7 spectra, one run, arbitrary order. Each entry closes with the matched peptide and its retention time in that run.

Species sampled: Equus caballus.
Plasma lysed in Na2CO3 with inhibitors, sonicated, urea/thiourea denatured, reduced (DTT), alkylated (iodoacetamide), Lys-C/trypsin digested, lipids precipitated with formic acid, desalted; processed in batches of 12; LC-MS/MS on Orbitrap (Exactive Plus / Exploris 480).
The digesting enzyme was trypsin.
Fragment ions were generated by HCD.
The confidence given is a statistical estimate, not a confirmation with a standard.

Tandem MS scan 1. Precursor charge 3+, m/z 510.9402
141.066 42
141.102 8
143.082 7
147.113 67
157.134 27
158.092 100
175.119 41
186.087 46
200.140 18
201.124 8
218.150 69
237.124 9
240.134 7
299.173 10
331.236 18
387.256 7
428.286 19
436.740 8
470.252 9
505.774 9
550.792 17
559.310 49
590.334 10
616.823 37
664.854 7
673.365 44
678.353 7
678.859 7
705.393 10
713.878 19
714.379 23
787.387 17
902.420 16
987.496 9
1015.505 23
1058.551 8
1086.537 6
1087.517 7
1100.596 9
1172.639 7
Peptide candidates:
1. NALDNRKEGAMIAK	0.99
Fragment ions: 158.092 = a2; 218.150 = y2; 147.113 = y1; 559.310 = y10++; 186.087 = b2; 673.365 = y12++; 616.823 = y11++; 200.140 = y2-H2O; 331.236 = y3; 550.792 = y10-NH3++; 299.173 = b3; 590.334 = y6; 1100.596 = y10-NH3; 201.124 = y2-NH3; 664.854 = y12-NH3++
tR = 33.8 min

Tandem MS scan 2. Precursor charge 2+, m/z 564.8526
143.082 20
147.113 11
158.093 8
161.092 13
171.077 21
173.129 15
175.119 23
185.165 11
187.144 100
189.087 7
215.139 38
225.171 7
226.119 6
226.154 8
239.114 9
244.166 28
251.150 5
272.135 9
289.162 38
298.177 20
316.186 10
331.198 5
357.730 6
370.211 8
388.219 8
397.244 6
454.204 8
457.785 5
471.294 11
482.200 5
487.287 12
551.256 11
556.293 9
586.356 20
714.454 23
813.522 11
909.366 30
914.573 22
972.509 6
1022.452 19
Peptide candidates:
1. TLTVKVVGSPK	0.99
Fragment ions: 187.144 = a2; 215.139 = b2; 244.166 = y2; 714.454 = y7; 914.573 = y9; 586.356 = y6; 298.177 = b3-H2O; 487.287 = y5; 813.522 = y8; 147.113 = y1; 316.186 = b3; 226.154 = y2-H2O; 388.219 = y4; 370.211 = y4-H2O; 357.730 = y7++; 397.244 = b4-H2O; 457.785 = y9++; 331.198 = y3
tR = 42.4 min

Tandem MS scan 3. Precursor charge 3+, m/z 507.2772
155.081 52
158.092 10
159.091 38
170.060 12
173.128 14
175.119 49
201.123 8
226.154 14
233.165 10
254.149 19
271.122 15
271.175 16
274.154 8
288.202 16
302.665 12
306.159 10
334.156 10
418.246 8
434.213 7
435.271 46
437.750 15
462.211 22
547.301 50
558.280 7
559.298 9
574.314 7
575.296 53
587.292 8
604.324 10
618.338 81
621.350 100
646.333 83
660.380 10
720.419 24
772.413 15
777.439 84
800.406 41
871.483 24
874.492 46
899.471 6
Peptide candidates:
1. MRSSLAPGVWFLR	0.99
Fragment ions: 621.350 = y4; 777.439 = y6; 646.333 = b6; 618.338 = a6; 575.296 = b5; 155.081 = internal-PG; 547.301 = a5; 175.119 = y1; 874.492 = y7; 435.271 = y3; 800.406 = b8; 159.091 = imm W; 720.419 = y5; 871.483 = a9; 462.211 = b4; 254.149 = internal-PGV; 288.202 = y2; 271.175 = y2-NH3; 437.750 = y7++; 772.413 = a8; 271.122 = b2-NH3; 173.128 = internal-SL-CO; 302.665 = y4-NH3++; 306.159 = internal-WF-CO; 604.324 = y4-NH3; 334.156 = internal-WF; 158.092 = y1-NH3; 418.246 = y3-NH3; 201.123 = internal-SL; 899.471 = b9
tR = 88.6 min

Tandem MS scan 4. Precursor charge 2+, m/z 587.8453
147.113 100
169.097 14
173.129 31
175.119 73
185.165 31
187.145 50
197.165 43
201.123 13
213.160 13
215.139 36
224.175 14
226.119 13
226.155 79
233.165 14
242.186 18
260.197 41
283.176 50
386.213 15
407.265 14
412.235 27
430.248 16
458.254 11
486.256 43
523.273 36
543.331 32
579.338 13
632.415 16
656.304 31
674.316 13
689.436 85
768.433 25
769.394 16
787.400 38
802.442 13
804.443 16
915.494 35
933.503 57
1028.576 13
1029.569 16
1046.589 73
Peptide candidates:
1. KLEDGPKFLK	0.99
Fragment ions: 147.113 = y1; 689.436 = y6; 226.155 = internal-PK; 1046.589 = y9; 933.503 = y8; 283.176 = internal-GPK; 486.256 = b4; 260.197 = y2; 915.494 = b8; 768.433 = b7; 242.186 = b2; 1029.569 = y9-NH3; 632.415 = y5; 430.248 = internal-GPKF; 407.265 = y3; 224.175 = b2-H2O; 579.338 = precursor-NH3++; 1028.576 = b9; 458.254 = b8++
tR = 41.4 min

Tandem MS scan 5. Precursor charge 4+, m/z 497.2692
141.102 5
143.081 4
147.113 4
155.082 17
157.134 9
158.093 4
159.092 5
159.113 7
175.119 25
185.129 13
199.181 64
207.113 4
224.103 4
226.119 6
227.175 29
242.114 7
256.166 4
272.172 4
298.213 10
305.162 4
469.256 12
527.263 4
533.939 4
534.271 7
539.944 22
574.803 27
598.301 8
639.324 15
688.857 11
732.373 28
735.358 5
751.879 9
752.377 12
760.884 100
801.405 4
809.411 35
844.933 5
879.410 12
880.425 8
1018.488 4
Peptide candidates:
1. LLAAPGSVELRGSHEFFR	0.99
Fragment ions: 760.884 = y13++; 199.181 = a2; 809.411 = y14++; 227.175 = b2; 732.373 = y12++; 574.803 = y9++; 175.119 = y1; 539.944 = y14+++; 155.082 = internal-PG; 639.324 = y10++; 185.129 = internal-LA; 752.377 = y13-NH3++; 469.256 = y3; 879.410 = y7; 688.857 = y11++; 298.213 = b3; 157.134 = internal-LA-CO; 751.879 = y13-H2O++; 598.301 = y4; 242.114 = internal-PGS; 226.119 = internal-APG; 844.933 = y15++; 735.358 = y5; 305.162 = y2-NH3; 143.081 = internal-AA; 224.103 = internal-PGS-H2O; 158.093 = y1-NH3; 1018.488 = y8-NH3; 256.166 = internal-LAA
tR = 75.9 min

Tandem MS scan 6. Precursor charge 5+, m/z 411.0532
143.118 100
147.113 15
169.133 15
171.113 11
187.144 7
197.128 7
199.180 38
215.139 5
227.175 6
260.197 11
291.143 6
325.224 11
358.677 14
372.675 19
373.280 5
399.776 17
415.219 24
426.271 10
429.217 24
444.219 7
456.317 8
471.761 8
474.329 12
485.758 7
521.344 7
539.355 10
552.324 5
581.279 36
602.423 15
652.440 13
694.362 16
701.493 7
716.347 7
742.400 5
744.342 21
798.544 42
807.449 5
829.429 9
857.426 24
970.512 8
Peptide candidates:
1. GILIDTARHYLPVKTILK	0.99
Fragment ions: 143.118 = a2; 798.544 = y7; 199.180 = internal-IL-CO; 399.776 = y7++; 147.113 = y1; 169.133 = internal-PV-CO; 602.423 = y5; 652.440 = internal-PVKTIL; 474.329 = y4; 171.113 = b2; 260.197 = y2; 325.224 = internal-PVK; 426.271 = internal-PVKT; 539.355 = internal-PVKTI; 456.317 = y8++; 197.128 = internal-PV; 444.219 = internal-DTAR; 187.144 = y3++; 701.493 = y6; 227.175 = internal-IL; 215.139 = internal-TI; 552.324 = y14+++; 373.280 = y3
tR = 92.9 min

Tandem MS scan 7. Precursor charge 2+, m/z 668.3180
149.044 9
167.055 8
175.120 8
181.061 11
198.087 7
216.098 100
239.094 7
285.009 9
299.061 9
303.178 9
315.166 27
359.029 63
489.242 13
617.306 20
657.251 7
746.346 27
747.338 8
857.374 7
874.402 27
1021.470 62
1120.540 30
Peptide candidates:
1. SQVFQEQGEAGR	0.99
Fragment ions: 216.098 = b2; 1021.470 = y9; 1120.540 = y10; 746.346 = y7; 874.402 = y8; 315.166 = b3; 617.306 = y6; 489.242 = y5; 303.178 = y3; 175.120 = y1; 857.374 = y8-NH3; 198.087 = b2-H2O
tR = 35.8 min